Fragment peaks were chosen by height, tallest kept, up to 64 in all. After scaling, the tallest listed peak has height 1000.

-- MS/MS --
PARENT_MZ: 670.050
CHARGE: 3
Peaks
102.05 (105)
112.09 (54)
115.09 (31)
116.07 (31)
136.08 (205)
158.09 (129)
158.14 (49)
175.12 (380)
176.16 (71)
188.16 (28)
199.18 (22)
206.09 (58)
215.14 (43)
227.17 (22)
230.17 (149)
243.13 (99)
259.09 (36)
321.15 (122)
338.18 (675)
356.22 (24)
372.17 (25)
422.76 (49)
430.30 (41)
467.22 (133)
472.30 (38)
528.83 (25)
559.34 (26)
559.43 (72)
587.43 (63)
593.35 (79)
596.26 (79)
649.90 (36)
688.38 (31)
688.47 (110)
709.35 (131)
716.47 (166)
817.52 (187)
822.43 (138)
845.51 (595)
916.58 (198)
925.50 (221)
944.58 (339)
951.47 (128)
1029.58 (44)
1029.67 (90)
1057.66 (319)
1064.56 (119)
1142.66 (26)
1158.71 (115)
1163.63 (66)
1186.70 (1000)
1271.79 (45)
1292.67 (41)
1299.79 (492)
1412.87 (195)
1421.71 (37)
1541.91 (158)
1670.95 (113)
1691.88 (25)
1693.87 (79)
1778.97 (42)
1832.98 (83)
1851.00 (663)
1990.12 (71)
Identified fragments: 175.12 [y1+ +R], 338.18 [y2+ +Y], 467.22 [y3+ +E], 596.26 [y4+ +E], 709.35 [y5+ +L], 822.43 [y6+ +I], 951.47 [y7+ +E], 1064.56 [y8+ +L], 1163.63 [y9+ +V], 1292.67 [y10+ +E], 1421.71 [y11+ +E], 587.43 [b1+ +(+229.16)-K(+229.16)], 716.47 [b2+ +E], 845.51 [b3+ +E], 944.58 [b4+ +V], 1057.66 [b5+ +L], 1186.70 [b6+ +E], 1299.79 [b7+ +I], 1412.87 [b8+ +L], 1541.91 [b9+ +E], 1670.95 [b10+ +E], 158.09 [y1-NH3+], 321.15 [y2-NH3+], 559.43 [a1+], 688.47 [a2+], 817.52 [a3+], 916.58 [a4+], 1029.67 [a5+], 1158.71 [a6+], 1271.79 [a7+], 199.18 [int(IL-CO)], 215.14 [int(LE-CO)], 227.17 [int(IL)], 243.13 [int(LE)], 259.09 [int(EE)], 356.22 [int(LEI)], 372.17 [int(LEE)], 102.05 [imm(E)], 112.09 [imm(R-NH3)], 136.08 [imm(Y)], 230.17 [tag ion]
ID: (+229.16)-K(+229.16)EEVLEILEEYR (very strong)
Chemical formula: C85[13C]8H152N18[15N]2O28
Bond coverage: 11 of 11
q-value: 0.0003
Protein: sulfite oxidase (NEMVEDRAFT_v1g228729, A7RTU7)
Species: Nematostella vectensis
Measured neutral mass: 2007.128 Da

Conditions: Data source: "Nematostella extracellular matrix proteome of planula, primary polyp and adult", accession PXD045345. Material from Nematostella vectensis was analysed. Sample details: material: decellularized mesoglea (extracellular matrix). Cleaved with trypsin. Data were collected on Q Exactive.